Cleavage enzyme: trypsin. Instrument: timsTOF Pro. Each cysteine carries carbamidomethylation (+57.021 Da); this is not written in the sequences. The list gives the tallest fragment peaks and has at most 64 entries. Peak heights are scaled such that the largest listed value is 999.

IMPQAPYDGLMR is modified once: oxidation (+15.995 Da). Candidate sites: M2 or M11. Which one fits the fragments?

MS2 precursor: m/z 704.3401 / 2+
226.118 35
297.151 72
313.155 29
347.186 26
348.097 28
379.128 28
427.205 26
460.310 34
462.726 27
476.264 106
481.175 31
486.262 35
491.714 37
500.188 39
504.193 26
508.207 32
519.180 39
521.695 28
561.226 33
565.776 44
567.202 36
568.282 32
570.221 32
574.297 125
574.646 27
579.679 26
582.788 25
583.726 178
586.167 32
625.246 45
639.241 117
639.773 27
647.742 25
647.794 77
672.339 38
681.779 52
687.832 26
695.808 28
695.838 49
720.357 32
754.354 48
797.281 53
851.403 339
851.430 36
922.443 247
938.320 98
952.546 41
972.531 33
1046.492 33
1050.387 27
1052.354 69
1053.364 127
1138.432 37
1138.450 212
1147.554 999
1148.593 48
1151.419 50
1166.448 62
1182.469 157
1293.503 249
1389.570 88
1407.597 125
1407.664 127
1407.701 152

Looking at y7 at 851.403, y8 at 922.443 and y10 at 1147.554, the match is with M2, not with M11. M2 bears the modification, and the peptide is IM[+15.9949]PQAPYDGLMR.

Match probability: 0.99
Fragment ions: y10 at 1147.554 | y7 at 851.403 | y8 at 922.443 | p at 1407.664 | y4 at 476.264 | y11 2+ at 647.794 | y6 at 754.354 | p-CH4SO 2+ at 672.339